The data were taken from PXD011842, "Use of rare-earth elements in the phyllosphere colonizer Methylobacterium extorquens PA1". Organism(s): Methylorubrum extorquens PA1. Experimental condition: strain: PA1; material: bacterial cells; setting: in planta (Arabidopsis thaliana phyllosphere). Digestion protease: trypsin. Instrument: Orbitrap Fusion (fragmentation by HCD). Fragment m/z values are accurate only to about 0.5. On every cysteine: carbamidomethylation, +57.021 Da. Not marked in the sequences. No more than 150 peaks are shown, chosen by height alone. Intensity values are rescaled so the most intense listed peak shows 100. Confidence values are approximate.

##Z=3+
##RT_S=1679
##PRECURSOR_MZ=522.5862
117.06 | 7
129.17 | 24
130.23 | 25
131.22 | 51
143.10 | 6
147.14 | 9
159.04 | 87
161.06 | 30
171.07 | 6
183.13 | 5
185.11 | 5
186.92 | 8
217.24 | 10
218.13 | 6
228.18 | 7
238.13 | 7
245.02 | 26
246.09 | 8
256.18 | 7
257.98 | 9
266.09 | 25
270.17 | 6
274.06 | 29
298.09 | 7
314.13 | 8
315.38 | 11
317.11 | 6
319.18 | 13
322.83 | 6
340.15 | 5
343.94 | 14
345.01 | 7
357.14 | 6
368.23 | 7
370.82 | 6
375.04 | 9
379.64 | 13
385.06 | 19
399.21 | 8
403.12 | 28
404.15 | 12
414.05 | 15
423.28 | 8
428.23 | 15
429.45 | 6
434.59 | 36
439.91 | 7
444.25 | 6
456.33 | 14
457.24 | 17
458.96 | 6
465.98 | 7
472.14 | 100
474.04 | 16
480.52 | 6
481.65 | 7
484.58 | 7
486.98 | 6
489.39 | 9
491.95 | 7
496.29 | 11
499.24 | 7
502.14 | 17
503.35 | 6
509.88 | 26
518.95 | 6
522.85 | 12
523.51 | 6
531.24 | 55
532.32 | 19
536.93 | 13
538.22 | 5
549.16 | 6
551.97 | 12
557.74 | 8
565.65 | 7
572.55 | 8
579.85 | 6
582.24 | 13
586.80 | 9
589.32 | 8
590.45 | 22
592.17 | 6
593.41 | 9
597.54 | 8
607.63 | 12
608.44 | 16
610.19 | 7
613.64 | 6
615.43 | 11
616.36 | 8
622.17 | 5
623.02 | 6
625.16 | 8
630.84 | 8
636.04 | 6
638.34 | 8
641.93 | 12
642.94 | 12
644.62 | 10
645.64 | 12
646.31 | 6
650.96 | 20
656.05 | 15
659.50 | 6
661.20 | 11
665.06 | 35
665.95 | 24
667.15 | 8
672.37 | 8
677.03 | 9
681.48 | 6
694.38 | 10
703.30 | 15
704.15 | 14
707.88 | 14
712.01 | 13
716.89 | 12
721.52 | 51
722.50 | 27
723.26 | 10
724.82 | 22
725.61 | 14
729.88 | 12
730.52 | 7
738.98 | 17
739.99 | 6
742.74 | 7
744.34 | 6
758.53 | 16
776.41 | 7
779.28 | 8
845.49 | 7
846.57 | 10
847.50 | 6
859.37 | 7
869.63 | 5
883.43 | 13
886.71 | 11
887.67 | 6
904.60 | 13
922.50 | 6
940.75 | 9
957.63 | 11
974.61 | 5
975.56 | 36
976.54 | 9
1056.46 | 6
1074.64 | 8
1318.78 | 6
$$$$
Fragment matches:
- 161.06: y(2)
- 582.24: y(11)++
- 274.06: b(3)
- 403.12: b(4)
- 502.14: b(5)
- 379.64: b(7)++
- 703.30: b(13)++
- 738.98: b(14)++
- 143.10: y(2)-H2O
- 385.06: b(4)-H2O
- 694.38: b(13)-H2O++
- 729.88: b(14)-H2O++
- 131.22: a(2)
Sequence: SADEVKKEWSTSGAA
Probability: 99%
Precursor error: -0.1 ppm
Matched intensity: 13%
Neutral mass: 1564.737 Da
Order not shown by the fragments: S1-D3, E8-G13